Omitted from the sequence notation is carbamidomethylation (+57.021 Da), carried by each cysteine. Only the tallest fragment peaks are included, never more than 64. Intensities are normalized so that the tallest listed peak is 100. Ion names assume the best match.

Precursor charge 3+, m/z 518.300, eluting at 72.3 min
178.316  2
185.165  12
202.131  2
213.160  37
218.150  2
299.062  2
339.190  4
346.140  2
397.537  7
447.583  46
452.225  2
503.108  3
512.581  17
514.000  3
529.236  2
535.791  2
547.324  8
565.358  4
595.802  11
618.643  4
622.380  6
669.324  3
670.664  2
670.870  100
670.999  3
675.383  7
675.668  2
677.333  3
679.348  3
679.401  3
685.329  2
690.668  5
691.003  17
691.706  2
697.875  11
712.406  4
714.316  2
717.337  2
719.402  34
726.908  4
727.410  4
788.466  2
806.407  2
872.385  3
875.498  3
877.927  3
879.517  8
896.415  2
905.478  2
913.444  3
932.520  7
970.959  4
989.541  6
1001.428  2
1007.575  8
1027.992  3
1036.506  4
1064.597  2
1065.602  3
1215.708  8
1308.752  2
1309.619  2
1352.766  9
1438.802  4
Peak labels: [(218.150, "y2"), (670.870, "y13²⁺"), (447.583, "y13³⁺"), (727.410, "y14²⁺"), (202.131, "z2"), (339.190, "z3"), (565.358, "z5"), (622.380, "z6"), (679.401, "z7"), (879.517, "z9"), (1007.575, "z10"), (1064.597, "z11"), (719.402, "z14²⁺"), (213.160, "b2"), (547.324, "c5"), (675.383, "c6"), (788.466, "c7"), (875.498, "c8"), (932.520, "c9"), (989.541, "c10"), (1215.708, "c12"), (1352.766, "c13"), (712.406, "c14²⁺"), (1065.602, "z11+H"), (1438.802, "z14+H"), (185.165, "a2")]
Likeliest peptide: VLPYGQLSGGIIHAK, probability 0.99
Mods: none
Elemental formula: C72H117N19O19
Calculated monoisotopic mass: 1551.8773 Da
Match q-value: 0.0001
Measured neutral mass: 1551.878 Da
Stretches of unproven order: P3-Y4

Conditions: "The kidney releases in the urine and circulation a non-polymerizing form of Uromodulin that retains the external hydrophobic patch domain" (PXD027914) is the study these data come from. Recorded for this sample: organism: Homo sapiens; method: Orbitrap Fusion Lumos, trypsin digest, EThcD. The proteins were cleaved with trypsin. The fragmentation method was EThcD.